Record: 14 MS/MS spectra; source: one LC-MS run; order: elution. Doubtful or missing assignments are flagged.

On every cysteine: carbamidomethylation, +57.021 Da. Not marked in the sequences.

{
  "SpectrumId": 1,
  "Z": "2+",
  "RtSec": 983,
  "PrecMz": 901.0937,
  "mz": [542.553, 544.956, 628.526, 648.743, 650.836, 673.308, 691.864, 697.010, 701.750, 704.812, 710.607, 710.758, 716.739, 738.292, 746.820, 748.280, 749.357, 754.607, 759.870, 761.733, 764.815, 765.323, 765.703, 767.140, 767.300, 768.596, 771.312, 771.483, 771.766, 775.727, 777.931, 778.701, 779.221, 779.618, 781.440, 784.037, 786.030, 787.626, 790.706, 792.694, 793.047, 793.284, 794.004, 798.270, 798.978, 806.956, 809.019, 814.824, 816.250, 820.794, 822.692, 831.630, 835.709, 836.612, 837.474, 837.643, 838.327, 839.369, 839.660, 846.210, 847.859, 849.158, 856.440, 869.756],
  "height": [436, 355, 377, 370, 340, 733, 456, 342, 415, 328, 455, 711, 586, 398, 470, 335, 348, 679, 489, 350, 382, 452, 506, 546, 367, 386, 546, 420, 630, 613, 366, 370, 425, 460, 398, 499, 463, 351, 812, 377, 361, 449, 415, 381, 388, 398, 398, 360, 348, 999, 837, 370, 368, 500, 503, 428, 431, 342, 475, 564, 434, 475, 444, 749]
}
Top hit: unidentified

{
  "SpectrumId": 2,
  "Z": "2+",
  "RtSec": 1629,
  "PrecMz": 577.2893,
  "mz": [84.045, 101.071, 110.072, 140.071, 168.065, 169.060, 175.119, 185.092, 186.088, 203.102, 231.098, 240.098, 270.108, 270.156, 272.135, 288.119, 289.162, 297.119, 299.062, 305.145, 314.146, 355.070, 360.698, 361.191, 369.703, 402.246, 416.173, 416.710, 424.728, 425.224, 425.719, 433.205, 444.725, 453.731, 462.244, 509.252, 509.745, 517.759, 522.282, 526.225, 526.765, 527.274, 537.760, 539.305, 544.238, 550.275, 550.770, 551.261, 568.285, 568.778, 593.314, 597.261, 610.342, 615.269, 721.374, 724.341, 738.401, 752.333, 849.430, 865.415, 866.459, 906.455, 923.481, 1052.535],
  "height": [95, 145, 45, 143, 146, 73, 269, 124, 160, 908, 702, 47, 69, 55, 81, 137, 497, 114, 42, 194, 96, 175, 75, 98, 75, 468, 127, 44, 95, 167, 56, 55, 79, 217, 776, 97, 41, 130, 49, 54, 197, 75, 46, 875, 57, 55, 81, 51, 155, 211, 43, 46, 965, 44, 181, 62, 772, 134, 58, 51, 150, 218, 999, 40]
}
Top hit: unassigned

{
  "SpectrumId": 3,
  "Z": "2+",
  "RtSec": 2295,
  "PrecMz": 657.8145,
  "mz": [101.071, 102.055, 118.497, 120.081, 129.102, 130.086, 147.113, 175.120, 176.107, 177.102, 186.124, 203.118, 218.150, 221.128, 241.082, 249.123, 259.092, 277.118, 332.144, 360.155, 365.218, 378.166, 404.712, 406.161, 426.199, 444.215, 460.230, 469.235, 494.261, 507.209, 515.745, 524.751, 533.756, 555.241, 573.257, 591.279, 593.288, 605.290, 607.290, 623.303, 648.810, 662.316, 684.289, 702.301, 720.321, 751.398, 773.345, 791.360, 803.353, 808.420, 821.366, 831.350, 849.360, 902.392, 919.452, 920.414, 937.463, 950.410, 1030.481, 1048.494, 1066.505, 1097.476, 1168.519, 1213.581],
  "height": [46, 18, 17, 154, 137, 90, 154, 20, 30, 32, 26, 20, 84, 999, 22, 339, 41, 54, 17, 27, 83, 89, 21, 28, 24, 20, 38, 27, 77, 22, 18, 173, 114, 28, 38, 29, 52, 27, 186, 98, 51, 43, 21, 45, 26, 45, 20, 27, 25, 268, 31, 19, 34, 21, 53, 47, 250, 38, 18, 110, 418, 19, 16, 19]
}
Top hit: TFEEGKEEFAK, very likely
Annotation:
m/z 102.055: imm(E)
m/z 120.081: imm(F)
m/z 129.102: y1-H2O+
m/z 130.086: y1-NH3+
m/z 147.113: y1+
m/z 186.124: internal GK
m/z 218.150: y2+
m/z 221.128: a2+
m/z 241.082: internal EE-H2O
m/z 249.123: b2+
m/z 259.092: internal EE
m/z 277.118: internal FE
m/z 360.155: b3-H2O+
m/z 365.218: y3+
m/z 378.166: b3+
m/z 404.712: y7++
m/z 406.161: internal FEE
m/z 460.230: y8-H2O++
m/z 469.235: y8++
m/z 494.261: y4+
m/z 507.209: b4+
m/z 524.751: y9-H2O++
m/z 533.756: y9++
m/z 605.290: y5-H2O+
m/z 607.290: y10++
m/z 623.303: y5+
m/z 648.810: precursor-H2O++
m/z 751.398: y6+
m/z 803.353: b7-H2O+
m/z 808.420: y7+
m/z 821.366: b7+
m/z 919.452: y8-H2O+
m/z 937.463: y8+
m/z 950.410: b8+
m/z 1048.494: y9-H2O+
m/z 1066.505: y9+
m/z 1097.476: b9+
m/z 1168.519: b10+
m/z 1213.581: y10+

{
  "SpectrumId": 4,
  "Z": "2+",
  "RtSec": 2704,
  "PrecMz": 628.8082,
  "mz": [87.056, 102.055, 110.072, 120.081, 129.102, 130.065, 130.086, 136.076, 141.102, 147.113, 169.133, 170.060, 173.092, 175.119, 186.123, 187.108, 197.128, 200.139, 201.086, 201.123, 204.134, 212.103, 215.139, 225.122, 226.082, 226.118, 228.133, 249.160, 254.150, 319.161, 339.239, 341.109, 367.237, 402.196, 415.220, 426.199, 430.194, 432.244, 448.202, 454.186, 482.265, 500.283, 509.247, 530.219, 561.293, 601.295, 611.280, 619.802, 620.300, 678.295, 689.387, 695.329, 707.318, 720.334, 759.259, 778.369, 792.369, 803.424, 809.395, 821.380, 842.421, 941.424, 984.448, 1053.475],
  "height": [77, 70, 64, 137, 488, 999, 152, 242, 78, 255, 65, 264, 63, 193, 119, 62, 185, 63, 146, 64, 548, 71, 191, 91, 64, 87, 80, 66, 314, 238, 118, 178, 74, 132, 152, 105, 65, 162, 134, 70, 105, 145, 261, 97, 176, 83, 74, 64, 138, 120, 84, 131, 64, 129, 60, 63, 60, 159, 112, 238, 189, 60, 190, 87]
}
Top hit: no confident match

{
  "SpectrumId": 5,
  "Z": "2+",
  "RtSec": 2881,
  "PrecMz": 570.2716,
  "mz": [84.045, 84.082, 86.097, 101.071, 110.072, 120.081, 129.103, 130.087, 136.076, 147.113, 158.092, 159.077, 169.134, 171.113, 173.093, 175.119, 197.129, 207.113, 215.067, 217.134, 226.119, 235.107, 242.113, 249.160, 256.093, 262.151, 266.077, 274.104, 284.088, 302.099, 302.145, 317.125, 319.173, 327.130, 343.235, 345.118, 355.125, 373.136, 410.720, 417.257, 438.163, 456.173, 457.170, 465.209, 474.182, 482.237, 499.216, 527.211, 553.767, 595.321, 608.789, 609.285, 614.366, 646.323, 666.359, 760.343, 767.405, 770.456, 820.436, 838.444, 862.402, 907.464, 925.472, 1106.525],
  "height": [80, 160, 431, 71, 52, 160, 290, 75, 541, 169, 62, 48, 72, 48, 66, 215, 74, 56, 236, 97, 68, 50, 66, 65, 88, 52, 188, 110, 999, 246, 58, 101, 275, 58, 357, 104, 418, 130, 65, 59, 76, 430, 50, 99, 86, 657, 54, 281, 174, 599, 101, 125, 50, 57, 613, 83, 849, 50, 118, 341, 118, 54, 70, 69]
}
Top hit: GEWTAYAVSR, likely
Annotation:
m/z 84.045: imm(E-H2O)
m/z 136.076: imm(Y)
m/z 158.092: y1-NH3+
m/z 159.077: a2+
m/z 175.119: y1+
m/z 262.151: y2+
m/z 595.321: y5+
m/z 666.359: y6+
m/z 767.405: y7+

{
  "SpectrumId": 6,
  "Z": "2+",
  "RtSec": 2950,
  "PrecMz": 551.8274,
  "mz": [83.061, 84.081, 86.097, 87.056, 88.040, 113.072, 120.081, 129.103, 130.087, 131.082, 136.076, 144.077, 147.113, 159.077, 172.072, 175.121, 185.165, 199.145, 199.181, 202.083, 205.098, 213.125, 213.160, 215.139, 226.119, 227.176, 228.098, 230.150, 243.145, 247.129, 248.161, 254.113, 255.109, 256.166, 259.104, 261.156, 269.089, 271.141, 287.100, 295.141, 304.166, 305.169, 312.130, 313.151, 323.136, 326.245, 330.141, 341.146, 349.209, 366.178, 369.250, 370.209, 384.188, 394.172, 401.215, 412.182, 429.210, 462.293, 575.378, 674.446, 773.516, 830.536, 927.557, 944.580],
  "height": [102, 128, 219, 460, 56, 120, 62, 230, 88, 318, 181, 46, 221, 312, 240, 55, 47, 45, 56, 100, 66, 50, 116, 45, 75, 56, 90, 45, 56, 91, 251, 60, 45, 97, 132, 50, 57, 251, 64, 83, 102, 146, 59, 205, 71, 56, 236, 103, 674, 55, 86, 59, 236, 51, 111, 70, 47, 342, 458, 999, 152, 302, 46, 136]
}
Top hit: ASNGVVLITTK, near certain
Protein: Putative membrane protein (PBR_2390, D8DUB4)
Annotation:
m/z 84.081: imm(K-NH3)
m/z 86.097: imm(L/I)
m/z 87.056: imm(N)
m/z 129.103: y1-H2O+
m/z 130.087: y1-NH3+
m/z 131.082: a2+
m/z 144.077: internal NG-CO
m/z 147.113: y1+
m/z 159.077: b2+
m/z 172.072: internal NG
m/z 185.165: internal VL-CO
m/z 199.145: internal VV
m/z 199.181: internal LI-CO
m/z 202.083: internal SN
m/z 213.160: internal VL
m/z 215.139: internal IT
m/z 227.176: internal LI
m/z 230.150: y2-H2O+
m/z 248.161: y2+
m/z 255.109: b3-H2O+
m/z 256.166: internal GVV
m/z 259.104: internal SNG
m/z 271.141: internal NGV
m/z 312.130: b4-H2O+
m/z 326.245: internal VLI
m/z 330.141: b4+
m/z 349.209: y3+
m/z 369.250: internal GVVL
m/z 370.209: internal NGVV
m/z 401.215: a5+
m/z 412.182: b5-NH3+
m/z 429.210: b5+
m/z 462.293: y4+
m/z 575.378: y5+
m/z 674.446: y6+
m/z 773.516: y7+
m/z 830.536: y8+
m/z 927.557: y9-NH3+
m/z 944.580: y9+

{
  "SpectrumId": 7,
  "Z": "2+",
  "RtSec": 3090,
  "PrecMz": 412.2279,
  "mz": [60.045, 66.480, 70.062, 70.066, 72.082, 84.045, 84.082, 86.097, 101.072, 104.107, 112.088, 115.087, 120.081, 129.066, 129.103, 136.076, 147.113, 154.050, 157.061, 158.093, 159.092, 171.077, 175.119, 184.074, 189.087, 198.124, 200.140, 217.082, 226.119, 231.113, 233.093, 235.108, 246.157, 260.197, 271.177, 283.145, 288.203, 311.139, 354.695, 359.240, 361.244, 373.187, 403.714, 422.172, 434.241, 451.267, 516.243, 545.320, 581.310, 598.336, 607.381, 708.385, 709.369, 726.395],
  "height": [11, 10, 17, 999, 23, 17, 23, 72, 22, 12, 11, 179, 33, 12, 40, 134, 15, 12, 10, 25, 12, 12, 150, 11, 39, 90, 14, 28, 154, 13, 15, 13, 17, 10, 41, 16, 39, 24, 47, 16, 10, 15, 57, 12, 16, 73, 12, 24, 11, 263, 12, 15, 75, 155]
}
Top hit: SEVFTLK, toss-up
Annotation:
m/z 60.045: a1+
m/z 72.082: imm(V)
m/z 84.045: imm(E-H2O)
m/z 84.082: imm(K-NH3)
m/z 86.097: imm(L/I)
m/z 120.081: imm(F)
m/z 129.103: y1-H2O+
m/z 147.113: y1+
m/z 189.087: a2+
m/z 217.082: b2+
m/z 260.197: y2+
m/z 361.244: y3+
m/z 403.714: precursor-NH3++
m/z 607.381: y5+

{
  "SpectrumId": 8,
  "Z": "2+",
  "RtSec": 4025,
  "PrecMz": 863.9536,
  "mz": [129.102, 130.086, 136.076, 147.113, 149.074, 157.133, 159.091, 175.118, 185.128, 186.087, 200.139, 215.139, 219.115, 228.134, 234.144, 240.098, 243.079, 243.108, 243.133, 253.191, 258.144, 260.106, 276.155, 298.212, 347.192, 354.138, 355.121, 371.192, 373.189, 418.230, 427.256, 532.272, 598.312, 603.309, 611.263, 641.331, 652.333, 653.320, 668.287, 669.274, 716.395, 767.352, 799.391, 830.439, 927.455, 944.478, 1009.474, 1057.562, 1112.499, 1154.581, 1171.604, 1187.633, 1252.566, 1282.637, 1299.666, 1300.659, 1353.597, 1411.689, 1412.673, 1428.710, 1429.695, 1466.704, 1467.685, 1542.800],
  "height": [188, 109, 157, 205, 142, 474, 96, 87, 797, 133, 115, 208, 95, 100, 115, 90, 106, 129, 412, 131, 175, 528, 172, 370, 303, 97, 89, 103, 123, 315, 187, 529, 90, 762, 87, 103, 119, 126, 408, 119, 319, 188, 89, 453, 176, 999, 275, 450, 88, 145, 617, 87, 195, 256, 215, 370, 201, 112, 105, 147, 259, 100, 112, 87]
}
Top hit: unknown
Seems to contain ions of: ALLEQNLNNLANAAEK, 2+, precursor 863.46. Ions: y1+ 147.113, b2+ 185.128, y2+ 276.155, b3+ 298.212, y3+ 347.192, y4+ 418.230, b4+ 427.256, y5+ 532.272, y6+ 603.309, y7+ 716.395, y8+ 830.439, y9+ 944.478, y10+ 1057.562, y11+ 1171.604, y12+ 1299.666, y13+ 1428.710

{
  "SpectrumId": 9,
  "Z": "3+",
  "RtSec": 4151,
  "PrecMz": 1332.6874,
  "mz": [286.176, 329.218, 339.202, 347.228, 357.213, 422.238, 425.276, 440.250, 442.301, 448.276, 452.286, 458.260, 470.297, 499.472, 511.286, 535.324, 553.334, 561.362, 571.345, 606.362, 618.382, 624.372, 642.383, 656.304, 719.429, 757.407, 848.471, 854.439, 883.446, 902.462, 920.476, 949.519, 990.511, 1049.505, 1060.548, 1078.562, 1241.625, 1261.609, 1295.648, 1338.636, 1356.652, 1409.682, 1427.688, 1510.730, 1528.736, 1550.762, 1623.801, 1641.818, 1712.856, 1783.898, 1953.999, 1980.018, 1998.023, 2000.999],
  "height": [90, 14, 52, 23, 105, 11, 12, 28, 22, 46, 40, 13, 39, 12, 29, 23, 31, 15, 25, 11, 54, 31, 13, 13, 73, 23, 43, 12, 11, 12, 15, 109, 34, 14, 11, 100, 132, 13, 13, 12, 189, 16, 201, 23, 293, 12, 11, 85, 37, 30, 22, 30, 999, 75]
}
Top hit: no confident match

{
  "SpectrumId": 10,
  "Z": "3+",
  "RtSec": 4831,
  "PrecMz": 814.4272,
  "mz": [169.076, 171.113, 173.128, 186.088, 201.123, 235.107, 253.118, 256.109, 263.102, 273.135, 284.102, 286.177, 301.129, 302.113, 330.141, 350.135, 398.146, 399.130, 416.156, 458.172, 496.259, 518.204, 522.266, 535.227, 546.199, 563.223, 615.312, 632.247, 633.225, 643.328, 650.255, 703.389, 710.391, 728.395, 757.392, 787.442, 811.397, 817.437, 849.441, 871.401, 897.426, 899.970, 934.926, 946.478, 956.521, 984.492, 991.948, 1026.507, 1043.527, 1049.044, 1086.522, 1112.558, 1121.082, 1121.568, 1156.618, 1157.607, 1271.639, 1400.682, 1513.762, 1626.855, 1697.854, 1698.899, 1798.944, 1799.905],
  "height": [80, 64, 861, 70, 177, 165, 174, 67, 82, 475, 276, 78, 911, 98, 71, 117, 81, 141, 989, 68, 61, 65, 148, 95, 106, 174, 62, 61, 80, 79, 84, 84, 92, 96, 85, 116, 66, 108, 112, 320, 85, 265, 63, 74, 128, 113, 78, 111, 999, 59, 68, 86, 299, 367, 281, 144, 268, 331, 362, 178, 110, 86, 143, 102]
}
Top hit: no reliable match

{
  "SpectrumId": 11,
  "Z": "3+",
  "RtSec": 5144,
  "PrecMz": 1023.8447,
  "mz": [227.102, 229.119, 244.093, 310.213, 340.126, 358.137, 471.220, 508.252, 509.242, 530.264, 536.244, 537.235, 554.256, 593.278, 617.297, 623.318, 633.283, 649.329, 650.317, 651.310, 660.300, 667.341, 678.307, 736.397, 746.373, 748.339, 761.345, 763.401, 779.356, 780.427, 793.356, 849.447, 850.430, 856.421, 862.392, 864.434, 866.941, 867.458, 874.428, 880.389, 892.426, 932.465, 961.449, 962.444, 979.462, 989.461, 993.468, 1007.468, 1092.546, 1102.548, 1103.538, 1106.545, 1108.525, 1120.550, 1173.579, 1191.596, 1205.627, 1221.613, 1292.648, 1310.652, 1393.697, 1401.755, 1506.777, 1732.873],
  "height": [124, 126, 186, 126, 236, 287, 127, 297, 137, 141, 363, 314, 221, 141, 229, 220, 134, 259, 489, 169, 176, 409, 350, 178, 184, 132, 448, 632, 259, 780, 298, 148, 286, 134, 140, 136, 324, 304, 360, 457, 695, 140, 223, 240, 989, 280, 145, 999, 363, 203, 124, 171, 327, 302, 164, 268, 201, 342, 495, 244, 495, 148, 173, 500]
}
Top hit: unknown

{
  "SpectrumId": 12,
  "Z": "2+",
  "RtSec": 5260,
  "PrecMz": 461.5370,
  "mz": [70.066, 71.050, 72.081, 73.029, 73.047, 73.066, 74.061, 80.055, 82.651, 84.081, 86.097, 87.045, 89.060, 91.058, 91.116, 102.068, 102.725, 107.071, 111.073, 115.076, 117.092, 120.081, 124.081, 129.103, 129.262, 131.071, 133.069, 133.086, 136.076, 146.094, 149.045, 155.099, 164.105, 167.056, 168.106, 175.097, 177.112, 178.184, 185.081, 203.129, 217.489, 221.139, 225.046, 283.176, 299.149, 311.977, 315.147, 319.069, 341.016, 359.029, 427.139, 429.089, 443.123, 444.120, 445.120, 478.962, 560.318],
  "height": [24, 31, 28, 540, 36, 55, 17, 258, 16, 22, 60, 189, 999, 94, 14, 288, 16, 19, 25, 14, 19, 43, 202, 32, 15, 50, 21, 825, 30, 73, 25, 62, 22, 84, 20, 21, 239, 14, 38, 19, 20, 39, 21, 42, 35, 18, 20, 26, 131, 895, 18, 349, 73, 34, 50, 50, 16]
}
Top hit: no peptide assigned

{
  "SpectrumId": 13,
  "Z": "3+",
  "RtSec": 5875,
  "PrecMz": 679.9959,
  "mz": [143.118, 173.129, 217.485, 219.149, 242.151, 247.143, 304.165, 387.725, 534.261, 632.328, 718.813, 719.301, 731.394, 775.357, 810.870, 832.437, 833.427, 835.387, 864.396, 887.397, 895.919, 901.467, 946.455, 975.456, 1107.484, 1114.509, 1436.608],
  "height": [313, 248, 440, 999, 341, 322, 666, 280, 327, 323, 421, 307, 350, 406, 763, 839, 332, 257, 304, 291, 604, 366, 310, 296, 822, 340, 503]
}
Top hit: unassigned

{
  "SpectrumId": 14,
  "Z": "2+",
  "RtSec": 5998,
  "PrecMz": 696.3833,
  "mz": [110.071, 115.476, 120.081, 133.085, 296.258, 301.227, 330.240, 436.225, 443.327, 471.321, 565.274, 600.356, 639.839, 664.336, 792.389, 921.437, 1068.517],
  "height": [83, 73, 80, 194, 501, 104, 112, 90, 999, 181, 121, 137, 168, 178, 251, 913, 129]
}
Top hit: RAIKMAIANTM[+15.9949]R, long shot; or RAIKM[+15.9949]AIANTMR, long shot
Annotation under the best match:
m/z 600.356: b5+
m/z 792.389: y7+

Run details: Derived from Segatella baroniae B14. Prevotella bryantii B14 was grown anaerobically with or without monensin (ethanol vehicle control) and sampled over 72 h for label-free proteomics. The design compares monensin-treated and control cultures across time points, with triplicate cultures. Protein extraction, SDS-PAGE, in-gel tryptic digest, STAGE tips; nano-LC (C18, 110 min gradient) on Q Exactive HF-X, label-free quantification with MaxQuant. Experimental condition: strain: B14; material: cells; medium: M2-B. Enzymatic digestion was performed using trypsin. Fragmentation | HCD.